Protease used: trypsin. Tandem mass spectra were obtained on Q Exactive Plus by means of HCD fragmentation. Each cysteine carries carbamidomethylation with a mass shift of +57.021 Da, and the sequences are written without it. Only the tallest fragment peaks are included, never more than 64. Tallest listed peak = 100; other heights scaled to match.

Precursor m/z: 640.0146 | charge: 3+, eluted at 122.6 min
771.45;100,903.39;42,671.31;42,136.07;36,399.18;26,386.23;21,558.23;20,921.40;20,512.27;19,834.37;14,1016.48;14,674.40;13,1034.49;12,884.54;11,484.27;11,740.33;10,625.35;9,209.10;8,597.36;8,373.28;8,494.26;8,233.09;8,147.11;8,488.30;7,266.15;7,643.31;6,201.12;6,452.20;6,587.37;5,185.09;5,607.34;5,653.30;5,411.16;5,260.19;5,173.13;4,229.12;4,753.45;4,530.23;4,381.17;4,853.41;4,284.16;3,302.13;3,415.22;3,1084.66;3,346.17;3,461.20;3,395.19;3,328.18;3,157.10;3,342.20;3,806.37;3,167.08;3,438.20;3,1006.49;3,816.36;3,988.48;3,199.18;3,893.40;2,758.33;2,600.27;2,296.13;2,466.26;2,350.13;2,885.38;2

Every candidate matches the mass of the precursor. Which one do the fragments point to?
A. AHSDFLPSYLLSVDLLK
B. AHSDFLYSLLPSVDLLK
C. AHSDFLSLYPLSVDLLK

Option B, AHSDFLYSLLPSVDLLK. The counts of b and y ions that match are 11 for A, 19 for B and 14 for C.

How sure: firm, 99%
Annotation: imm(Y) = 136.07; y1 = 147.11; internal PS-CO = 157.10; internal PS-H2O = 167.08; internal SL-CO = 173.13; internal PS = 185.09; internal SL = 201.12; b2 = 209.10; internal DL = 229.12; y2 = 260.19; internal PSV-H2O = 266.15; internal PSV = 284.16; b3 = 296.13; internal SVD = 302.13; internal VDL = 328.18; internal DLL = 342.20; internal SDF = 350.13; y3 = 373.28; y7^2 = 386.23; internal PSVD = 399.18; b4 = 411.16; internal SVDL = 415.22; b8-H2O^2 = 452.20; b8^2 = 461.20; y4 = 488.30; internal PSVDL = 512.27; a5 = 530.23; b5 = 558.23; y5 = 587.37; internal PSVDLL = 625.35; b6-H2O = 653.30; b6 = 671.31; y6 = 674.40; y7-H2O = 753.45; y7 = 771.45; a7 = 806.37; b7-H2O = 816.36; b7 = 834.37; y8 = 884.54; a8 = 893.40; b8-H2O = 903.39; b8 = 921.40; a9 = 1006.49; b9-H2O = 1016.48; b9 = 1034.49; y10 = 1084.66